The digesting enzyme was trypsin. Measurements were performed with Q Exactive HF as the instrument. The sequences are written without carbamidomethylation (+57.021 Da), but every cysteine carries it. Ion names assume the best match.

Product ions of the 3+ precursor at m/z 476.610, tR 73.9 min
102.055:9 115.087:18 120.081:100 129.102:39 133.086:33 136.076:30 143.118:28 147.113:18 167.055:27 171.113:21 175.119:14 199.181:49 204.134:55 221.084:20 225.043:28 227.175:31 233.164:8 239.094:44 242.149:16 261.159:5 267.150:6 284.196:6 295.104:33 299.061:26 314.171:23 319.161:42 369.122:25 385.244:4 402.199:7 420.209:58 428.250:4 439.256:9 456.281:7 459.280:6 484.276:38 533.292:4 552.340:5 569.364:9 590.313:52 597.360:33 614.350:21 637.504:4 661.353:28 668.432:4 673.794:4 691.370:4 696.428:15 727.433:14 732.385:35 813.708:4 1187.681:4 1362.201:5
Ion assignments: [(102.055, "imm. E"), (129.102, "y1-H2O"), (143.118, "a2"), (147.113, "y1"), (171.113, "b2"), (204.134, "y2"), (242.149, "int AGL"), (267.150, "y5^2+"), (314.171, "int AEL"), (319.161, "y3"), (402.199, "y4-H2O"), (420.209, "y4"), (533.292, "y5"), (590.313, "y6"), (661.353, "y7"), (668.432, "a7"), (696.428, "b7"), (732.385, "y8")]
Potential peptides: {"IGVAELIAAGLTN[+0.9840]GK": "98%"}
Calculated monoisotopic mass: 1426.8031 Da | Matched intensity: 41%